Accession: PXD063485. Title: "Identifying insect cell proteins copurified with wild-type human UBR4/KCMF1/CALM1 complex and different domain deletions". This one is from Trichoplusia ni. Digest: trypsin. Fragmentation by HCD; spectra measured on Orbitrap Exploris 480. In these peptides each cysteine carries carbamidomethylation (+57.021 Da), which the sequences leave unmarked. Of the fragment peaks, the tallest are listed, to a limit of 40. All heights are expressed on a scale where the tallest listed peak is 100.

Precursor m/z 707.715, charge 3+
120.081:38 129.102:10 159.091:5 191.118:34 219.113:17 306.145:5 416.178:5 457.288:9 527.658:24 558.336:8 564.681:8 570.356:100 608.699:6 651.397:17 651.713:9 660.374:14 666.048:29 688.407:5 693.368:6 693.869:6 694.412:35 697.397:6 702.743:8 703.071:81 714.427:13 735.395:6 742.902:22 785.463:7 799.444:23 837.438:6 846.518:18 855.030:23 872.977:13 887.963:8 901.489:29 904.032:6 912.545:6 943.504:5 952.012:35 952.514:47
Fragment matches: {"y4": 457.288, "y5": 558.336, "y7": 714.427, "y8": 785.463, "y12 2+": 693.368, "y13 2+": 742.902, "y14 2+": 799.444, "y15 2+": 872.977, "y16 2+": 901.489, "y17 2+": 952.012, "b2": 219.113, "y1-H2O": 129.102, "y7-NH3": 697.397, "y17-NH3 2+": 943.504, "a2": 191.118, "internal-FTG": 306.145, "Imm-F": 120.081, "Imm-W": 159.091, "y12 2+ isotope": 693.869, "y17 2+ isotope": 952.514}
Call: AFTGFIVEREWAGVTPGRK [0.99]
Calculated monoisotopic mass: 2120.1167 Da
Intensity explained: 45%
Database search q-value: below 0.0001
Protein match: Medium-chain specific acyl-CoA dehydrogenase, mitochondrial (LOC113507884, A0A7E5X1R8)
Location: 218-236
Neutral mass: 2120.123 Da